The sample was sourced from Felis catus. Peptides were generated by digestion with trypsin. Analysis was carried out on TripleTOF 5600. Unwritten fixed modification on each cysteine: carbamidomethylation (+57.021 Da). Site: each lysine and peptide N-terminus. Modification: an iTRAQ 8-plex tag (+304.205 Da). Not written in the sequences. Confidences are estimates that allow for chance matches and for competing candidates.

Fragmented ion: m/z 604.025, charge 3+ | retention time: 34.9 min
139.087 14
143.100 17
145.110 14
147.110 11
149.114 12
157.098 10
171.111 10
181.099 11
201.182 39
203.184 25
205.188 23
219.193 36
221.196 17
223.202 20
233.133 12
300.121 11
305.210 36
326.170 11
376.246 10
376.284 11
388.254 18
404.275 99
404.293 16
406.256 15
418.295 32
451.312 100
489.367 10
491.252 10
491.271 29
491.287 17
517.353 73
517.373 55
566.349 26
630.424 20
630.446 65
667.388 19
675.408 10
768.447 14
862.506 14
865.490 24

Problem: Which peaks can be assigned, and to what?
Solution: 305.21 = whole tag, 376.28 = a1, 404.28 = b1, 451.31 = y1, 489.37 = a2, 517.37 = b2, 566.35 = y2, 630.45 = b3, 667.39 = y3, 768.45 = y4, 865.49 = y5

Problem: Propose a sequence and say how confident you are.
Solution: VLLISDPTTDK [99%]

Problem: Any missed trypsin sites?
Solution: None.

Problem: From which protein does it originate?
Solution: Insulin degrading enzyme (IDE, A0ABI7XGX2), residues 275 to 285.